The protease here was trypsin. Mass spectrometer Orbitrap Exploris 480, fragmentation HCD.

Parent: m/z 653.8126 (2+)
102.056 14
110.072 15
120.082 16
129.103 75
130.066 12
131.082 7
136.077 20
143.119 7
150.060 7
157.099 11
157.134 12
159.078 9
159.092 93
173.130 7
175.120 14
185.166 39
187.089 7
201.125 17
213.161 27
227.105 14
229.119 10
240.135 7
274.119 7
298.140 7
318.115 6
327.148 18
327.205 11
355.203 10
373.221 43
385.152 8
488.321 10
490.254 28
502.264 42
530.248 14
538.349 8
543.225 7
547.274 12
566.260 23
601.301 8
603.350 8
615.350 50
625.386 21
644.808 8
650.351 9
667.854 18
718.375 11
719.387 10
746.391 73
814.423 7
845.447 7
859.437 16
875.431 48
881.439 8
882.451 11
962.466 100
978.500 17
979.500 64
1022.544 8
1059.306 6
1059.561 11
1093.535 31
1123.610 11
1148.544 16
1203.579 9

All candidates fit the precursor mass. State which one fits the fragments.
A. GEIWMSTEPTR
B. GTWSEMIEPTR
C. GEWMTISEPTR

Candidate B. Matched b and y ions stand at 3 for A, 9 for B and 3 for C.

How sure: 0.99
Fragment ions:
m/z 102.056: immonium E
m/z 131.082: a2
m/z 159.078: b2
m/z 159.092: immonium W
m/z 175.120: y1
m/z 227.105: EP internal
m/z 274.119: WS internal
m/z 327.148: b3-H2O
m/z 373.221: y3
m/z 502.264: y4
m/z 543.225: b5-H2O
m/z 566.260: y9-NH3++
m/z 615.350: y5
m/z 644.808: p-H2O++
m/z 746.391: y6
m/z 875.431: y7
m/z 962.466: y8
m/z 1148.544: y9